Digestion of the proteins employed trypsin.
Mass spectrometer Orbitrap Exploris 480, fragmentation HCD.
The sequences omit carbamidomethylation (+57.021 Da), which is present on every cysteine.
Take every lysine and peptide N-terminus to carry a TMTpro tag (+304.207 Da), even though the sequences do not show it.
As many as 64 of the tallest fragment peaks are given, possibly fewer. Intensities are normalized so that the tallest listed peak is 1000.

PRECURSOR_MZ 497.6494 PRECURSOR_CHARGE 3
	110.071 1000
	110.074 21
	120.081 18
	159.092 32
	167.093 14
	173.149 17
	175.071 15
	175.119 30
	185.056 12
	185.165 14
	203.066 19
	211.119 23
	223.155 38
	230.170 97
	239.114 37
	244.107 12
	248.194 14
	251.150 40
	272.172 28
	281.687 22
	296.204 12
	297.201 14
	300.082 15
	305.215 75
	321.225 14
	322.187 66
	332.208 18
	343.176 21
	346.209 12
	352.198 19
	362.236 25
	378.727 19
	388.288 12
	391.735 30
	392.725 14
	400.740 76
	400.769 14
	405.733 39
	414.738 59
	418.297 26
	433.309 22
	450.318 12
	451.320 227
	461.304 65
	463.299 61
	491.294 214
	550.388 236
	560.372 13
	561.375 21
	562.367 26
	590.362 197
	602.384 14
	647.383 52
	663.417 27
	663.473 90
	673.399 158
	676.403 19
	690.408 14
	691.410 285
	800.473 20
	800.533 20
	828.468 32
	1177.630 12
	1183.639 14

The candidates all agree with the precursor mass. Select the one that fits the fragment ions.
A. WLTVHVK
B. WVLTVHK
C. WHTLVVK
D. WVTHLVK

Choose D, WVTHLVK. Compare the matched b and y ions: 3 for A, 3 for B, 3 for C and 10 for D.

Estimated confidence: 0.99
Matched peaks: imm H at 110.07 | b3 at 691.41 | y2 at 550.39 | y1 at 451.32 | b1 at 491.29 | b2 at 590.36 | b3-H2O at 673.40 | y3 at 663.47 | cleaved tag at 305.22 | a1 at 463.30 | b4++ at 414.74 | internal-HL at 251.15 | b4-H2O++ at 405.73 | internal-HL-CO at 223.16 | internal-TH at 239.11 | b4 at 828.47 | imm W at 159.09 | a3 at 663.42 | a2 at 562.37 | internal-TH-CO at 211.12 | y1-H2O at 433.31 | y4 at 800.53 | a4 at 800.47 | internal-THL at 352.20 | y4++ at 400.77